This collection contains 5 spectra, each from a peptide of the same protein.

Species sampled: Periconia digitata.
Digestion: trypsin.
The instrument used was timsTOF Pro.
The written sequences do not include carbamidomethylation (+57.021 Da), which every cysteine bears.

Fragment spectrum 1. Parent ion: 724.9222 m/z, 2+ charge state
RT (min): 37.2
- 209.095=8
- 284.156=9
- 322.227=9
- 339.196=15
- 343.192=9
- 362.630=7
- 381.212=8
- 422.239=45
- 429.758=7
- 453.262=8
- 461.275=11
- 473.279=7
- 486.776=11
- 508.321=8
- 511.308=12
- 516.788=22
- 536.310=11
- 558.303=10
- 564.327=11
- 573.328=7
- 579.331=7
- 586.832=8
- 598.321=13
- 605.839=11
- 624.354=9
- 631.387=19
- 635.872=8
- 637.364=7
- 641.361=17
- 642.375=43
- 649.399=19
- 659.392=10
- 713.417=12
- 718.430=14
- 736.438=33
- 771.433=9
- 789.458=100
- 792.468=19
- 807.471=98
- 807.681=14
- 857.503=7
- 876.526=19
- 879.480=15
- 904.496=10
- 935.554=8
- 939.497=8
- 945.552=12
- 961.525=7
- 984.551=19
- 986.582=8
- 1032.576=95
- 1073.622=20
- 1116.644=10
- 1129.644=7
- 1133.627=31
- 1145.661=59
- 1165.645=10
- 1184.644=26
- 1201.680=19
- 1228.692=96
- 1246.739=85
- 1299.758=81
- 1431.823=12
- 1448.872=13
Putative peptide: AHLLTLSAPQLTAL, 99%
Labelled peaks: a5 = 508.321, b10²⁺ = 516.788, b5 = 536.310, b11-H2O²⁺ = 564.327, b11²⁺ = 573.328, b6-H2O = 631.387, y6 = 642.375, b6 = 649.399, b13²⁺ = 659.392, y7 = 713.417, b7-H2O = 718.430, b7 = 736.438, b8-H2O = 789.458, b8 = 807.471, b10 = 1032.576, b11 = 1145.661, b12-H2O = 1228.692, b12 = 1246.739, b13-H2O = 1299.758

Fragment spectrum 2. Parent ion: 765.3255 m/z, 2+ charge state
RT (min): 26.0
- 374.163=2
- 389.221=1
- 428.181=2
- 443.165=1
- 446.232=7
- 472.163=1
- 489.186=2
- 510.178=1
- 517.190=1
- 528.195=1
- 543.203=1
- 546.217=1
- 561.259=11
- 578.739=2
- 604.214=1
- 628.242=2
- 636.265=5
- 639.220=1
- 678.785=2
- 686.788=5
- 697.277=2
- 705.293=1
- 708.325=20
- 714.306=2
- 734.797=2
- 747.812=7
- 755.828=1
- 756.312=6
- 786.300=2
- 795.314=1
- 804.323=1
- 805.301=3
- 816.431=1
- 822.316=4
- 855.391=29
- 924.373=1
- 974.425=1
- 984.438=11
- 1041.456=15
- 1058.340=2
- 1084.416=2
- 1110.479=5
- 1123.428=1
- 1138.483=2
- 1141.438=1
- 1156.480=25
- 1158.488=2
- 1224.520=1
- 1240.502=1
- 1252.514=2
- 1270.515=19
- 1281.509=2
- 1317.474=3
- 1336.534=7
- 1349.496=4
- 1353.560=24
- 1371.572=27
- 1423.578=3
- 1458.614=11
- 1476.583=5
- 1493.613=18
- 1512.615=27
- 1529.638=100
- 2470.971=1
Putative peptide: ASTNN(deam)GEFFDGVDR, 99%
Labelled peaks: b4 = 374.163, y4 = 446.232, b5-NH3 = 472.163, b5 = 489.186, b6-H2O = 528.195, b6 = 546.217, y5 = 561.259, y10²⁺ = 578.739, y6 = 708.325, prec-H2O²⁺ = 756.312, b8-H2O = 804.323, b8-NH3 = 805.301, b8 = 822.316, y7 = 855.391, y8 = 984.438, y9 = 1041.456, b10 = 1084.416, b11-H2O = 1123.428, y10-H2O = 1138.483, b11 = 1141.438, y10 = 1156.480, b12 = 1240.502, y11-H2O = 1252.514, y11 = 1270.515, y12-H2O = 1353.560, y12 = 1371.572, y13 = 1458.614, prec = 1529.638

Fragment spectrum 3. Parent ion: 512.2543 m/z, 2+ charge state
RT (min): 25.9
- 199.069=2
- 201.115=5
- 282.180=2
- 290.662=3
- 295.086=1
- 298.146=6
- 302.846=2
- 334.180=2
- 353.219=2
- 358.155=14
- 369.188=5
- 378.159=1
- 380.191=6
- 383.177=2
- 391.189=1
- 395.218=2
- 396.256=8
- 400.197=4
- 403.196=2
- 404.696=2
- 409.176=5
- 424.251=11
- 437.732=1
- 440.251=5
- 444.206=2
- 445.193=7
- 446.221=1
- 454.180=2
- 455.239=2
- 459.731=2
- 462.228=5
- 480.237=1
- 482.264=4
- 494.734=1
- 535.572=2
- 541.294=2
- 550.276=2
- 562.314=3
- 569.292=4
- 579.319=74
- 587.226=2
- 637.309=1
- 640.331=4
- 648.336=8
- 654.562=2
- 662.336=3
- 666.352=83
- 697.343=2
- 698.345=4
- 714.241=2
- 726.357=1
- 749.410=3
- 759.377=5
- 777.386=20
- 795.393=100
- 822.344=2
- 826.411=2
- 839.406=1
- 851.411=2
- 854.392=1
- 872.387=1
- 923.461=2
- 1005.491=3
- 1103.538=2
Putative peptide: DLESPLAAAH, 99%
Labelled peaks: internal PLA = 282.180, y3 = 298.146, b3 = 358.155, y4 = 369.188, internal PLAAA = 424.251, b4 = 445.193, y5 = 482.264, y6 = 579.319, b6-H2O = 637.309, y7-H2O = 648.336, y7 = 666.352, b7 = 726.357, y8-H2O = 777.386, y8 = 795.393

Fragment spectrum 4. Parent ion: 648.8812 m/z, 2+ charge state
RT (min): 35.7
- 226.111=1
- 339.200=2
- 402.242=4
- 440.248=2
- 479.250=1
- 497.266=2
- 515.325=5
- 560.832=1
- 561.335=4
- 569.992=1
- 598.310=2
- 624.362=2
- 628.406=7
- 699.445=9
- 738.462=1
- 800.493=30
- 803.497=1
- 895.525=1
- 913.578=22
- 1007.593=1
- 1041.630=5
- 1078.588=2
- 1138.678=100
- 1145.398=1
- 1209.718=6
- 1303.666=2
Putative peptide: SAPQLTALIGGLR, 99%
Labelled peaks: internal PQL = 339.200, y4 = 402.242, internal PQLT = 440.248, b5-H2O = 479.250, b5 = 497.266, y5 = 515.325, y11-H2O²⁺ = 560.832, y11-NH3²⁺ = 561.335, b6 = 598.310, internal PQLTAL = 624.362, y6 = 628.406, y7 = 699.445, y8 = 800.493, b9 = 895.525, y9 = 913.578, y10 = 1041.630, y11 = 1138.678, y12 = 1209.718

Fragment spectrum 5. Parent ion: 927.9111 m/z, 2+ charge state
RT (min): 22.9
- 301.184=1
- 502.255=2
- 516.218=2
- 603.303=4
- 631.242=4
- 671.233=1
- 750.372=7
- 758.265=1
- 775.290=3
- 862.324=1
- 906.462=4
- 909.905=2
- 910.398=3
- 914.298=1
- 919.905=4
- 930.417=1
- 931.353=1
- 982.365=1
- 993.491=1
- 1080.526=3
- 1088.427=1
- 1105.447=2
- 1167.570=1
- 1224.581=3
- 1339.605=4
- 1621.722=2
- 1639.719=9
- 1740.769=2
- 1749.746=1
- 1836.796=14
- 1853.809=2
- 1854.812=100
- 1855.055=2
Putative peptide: NTNWDGSSSGVFTNSPGK, 99%
Labelled peaks: y3 = 301.184, y5 = 502.255, b4 = 516.218, y6 = 603.303, b5 = 631.242, b6-NH3 = 671.233, y7 = 750.372, b7-NH3 = 758.265, b7 = 775.290, b8 = 862.324, y9 = 906.462, b9-H2O = 931.353, y10 = 993.491, y11 = 1080.526, b11-NH3 = 1088.427, b11 = 1105.447, y12 = 1167.570, y13 = 1224.581, y14 = 1339.605, y16-H2O = 1621.722, y16 = 1639.719, y17 = 1740.769, prec = 1854.812

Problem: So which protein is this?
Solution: Catalase-peroxidase (katG, A0A9W4U6S2).

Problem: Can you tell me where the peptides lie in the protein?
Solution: DLESPLAAAH (228-237), AHLLTLSAPQLTAL (620-633), SAPQLTALIGGLR (626-638), NTNWDGSSSGVFTNSPGK (641-658), ASTNNGEFFDGVDR (676-689).

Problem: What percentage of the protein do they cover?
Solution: 61 of 757 residues covered (8%).